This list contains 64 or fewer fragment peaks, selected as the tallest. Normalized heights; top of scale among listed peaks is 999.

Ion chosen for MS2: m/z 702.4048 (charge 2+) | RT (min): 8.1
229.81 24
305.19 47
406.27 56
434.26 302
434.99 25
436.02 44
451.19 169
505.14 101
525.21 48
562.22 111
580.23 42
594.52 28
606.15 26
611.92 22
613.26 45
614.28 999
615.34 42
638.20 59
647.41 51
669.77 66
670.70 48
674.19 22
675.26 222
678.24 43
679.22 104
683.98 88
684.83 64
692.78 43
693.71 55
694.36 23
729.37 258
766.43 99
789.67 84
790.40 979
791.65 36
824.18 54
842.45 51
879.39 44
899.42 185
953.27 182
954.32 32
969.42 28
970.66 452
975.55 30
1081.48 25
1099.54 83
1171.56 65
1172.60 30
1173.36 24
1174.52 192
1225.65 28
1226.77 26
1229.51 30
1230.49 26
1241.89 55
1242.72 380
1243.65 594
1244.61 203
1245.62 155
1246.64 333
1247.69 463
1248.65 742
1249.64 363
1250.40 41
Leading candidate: [+304.2054]-EAGIDYK[+304.2054], confident
Theoretical neutral mass: 1402.7918 Da
Error: +2.3 ppm
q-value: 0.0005
Source protein: Dihydrolipoyl dehydrogenase, mitochondrial (LPD1, P09624)
Residues: 402-408
Stretches of unproven order: none
Fragment assignments: a1 at 406.27; b1 at 434.26; y1 at 451.19; b2 at 505.14; b3 at 562.22; y2 at 614.28; y2 isotope at 615.34; a4 at 647.41; b4 at 675.26; y3 at 729.37; b5 at 790.40; y4 at 842.45; y5 at 899.42; b6 at 953.27; b6 isotope at 954.32; y6 at 970.66

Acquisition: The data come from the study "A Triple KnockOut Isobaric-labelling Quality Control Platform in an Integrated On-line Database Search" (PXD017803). Taxon: Saccharomyces cerevisiae. Digest: trypsin. Fragmentation was carried out by CID. Fragment masses are of low resolution, good to about 0.5 m/z.